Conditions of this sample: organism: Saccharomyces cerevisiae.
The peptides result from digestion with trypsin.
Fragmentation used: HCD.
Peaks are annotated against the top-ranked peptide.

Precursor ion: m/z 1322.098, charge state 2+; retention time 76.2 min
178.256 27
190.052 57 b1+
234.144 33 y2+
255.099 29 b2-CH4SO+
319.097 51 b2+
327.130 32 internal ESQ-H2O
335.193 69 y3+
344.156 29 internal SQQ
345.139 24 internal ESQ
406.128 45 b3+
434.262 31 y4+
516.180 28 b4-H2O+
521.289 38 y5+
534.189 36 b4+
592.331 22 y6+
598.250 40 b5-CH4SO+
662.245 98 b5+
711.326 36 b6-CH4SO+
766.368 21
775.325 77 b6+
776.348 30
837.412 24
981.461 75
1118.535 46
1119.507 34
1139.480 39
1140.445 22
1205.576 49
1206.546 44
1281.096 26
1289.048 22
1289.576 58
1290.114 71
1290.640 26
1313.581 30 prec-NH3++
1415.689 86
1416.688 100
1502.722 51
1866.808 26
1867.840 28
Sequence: [Acetyl]-M[Oxidation]ESQQLSQNSPTFHGSAYASVTSK
P(correct): 90%
Modified residues: acetylation on the N-terminus and oxidation on M1
Molecular formula: C111H171N31O42S
Intensity explained: 47%
Bond coverage: 11 of 23
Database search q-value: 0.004
Order not shown by the fragments: S7-Y18, S23-K24